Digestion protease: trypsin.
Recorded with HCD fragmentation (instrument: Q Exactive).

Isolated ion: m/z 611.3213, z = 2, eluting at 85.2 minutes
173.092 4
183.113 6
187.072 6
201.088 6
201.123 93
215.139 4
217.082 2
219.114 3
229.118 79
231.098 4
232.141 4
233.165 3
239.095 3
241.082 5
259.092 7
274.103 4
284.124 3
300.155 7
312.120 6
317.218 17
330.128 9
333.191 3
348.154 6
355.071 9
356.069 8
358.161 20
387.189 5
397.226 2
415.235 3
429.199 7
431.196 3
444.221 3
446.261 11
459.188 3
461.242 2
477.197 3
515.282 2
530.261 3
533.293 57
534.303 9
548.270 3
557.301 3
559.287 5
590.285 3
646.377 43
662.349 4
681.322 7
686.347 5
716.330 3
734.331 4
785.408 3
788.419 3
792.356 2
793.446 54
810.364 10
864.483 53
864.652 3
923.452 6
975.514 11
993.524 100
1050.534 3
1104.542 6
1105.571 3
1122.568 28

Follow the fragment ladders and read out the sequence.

The neutral mass is 1220.628 Da for the 2+ precursor at m/z 611.3213.

y ions, from the C-terminus, starting at water plus a proton (19.018):
y 317.218: +298.200 = unidentified residues
y 446.261: +129.043 = E
y 533.293: +87.032 = S
y 646.377: +113.084 = L/I
y 793.446: +147.069 = F
y 864.483: +71.037 = A
y 993.524: +129.041 = E
y 1122.568: +129.044 = E
From the last y ion to the whole peptide (MH+): 99.07 = V

Beginning at a proton (1.007), read the b ions from the N-terminus:
b2 229.118: +228.111 = possibly D + L/I, or E + V, or M + P
b3 358.161: +129.043 = E
b4 429.199: +71.038 = A

Together the steps give VEEAFLSE[gap 298.200], with each open stretch written as its mass. I and L are not distinguished.

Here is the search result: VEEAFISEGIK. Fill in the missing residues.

298.200 = GIK (calculated 298.200)
The peptide's calculated mass is 1220.629 Da.

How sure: secure
Fragment assignments: 173.092 (internal-EA-CO); 187.072 (internal-EG); 201.088 (internal-EA); 201.123 (a_2); 217.082 (internal-SE); 219.114 (internal-AF); 229.118 (b_2); 231.098 (internal-EE-CO); 241.082 (internal-EE-H2O); 259.092 (internal-EE); 274.103 (internal-SEG); 300.155 (internal-EGI); 312.120 (internal-EEA-H2O); 317.218 (y_3); 330.128 (internal-EEA); 348.154 (internal-EAF); 358.161 (b_3); 387.189 (internal-ISEG); 397.226 (y_7++); 429.199 (b_4); 446.261 (y_4); 461.242 (internal-EAFI); 477.197 (internal-EEAF); 515.282 (y_5-H2O); 533.293 (y_5); 646.377 (y_6); 793.446 (y_7); 864.483 (y_8); 975.514 (y_9-H2O); 993.524 (y_9); 1122.568 (y_10)
Probably co-isolated: GGITQHIGASQVELPDGR/3 at m/z 612.32, with 232.141 (y_2); 444.221 (y_4); 557.301 (y_5); 686.347 (y_6); 1050.534 (b_11)